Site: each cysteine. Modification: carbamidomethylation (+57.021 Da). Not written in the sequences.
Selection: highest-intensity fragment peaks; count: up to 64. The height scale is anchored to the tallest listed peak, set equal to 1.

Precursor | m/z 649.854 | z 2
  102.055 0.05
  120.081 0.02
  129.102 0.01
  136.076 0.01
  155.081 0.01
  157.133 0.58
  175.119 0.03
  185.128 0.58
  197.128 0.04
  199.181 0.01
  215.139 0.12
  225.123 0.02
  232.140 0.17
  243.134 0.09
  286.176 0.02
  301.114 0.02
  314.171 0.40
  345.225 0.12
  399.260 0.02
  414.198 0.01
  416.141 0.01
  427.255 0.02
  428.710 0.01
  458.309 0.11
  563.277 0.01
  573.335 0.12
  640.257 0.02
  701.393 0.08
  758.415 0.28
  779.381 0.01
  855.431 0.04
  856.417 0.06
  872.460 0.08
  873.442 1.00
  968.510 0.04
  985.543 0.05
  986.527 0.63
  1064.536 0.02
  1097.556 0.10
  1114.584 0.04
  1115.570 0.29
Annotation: b2 = 185.128, a2 = 157.133, b3 = 314.171, y7 = 758.415, y2 = 232.140, y3 = 345.225, internal LE-CO = 215.139, y5 = 573.335, y4 = 458.309, y10-NH3 = 1097.556, internal LE = 243.134, y6 = 701.393, y8 = 872.460, Imm-E = 102.055, y9 = 985.543, y8-NH3 = 855.431, y10 = 1114.584, y9-NH3 = 968.510, y1 = 175.119, internal LE-H2O = 225.123, b4 = 427.255, internal GQD = 301.114, a3 = 286.176, a4 = 399.260, internal ELNG = 414.198
Likeliest peptide: ALELNGQDLLGR [99%]
Molecular formula: C55H95N17O19 | Bond coverage: 10 of 11 | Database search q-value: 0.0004 | Order not fixed by the main ion series: A1-L2

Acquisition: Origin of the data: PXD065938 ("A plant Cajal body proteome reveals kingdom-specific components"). Sample: Nicotiana benthamiana. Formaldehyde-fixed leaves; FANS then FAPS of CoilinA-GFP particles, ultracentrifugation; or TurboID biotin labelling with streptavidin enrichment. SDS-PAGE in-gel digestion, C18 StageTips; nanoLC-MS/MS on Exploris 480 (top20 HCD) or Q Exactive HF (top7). Sample conditions: material: leaf nuclear fractions and isolated Cajal bodies; extract: fluorescence-activated sorted nuclei and particles, crosslink reversed; method: label-free, Orbitrap Exploris 480, top20 HCD; pooled peak list. The peptides come from proteins digested with trypsin. Where isotope peaks gave a fragment's charge, it was converted to its singly charged m/z.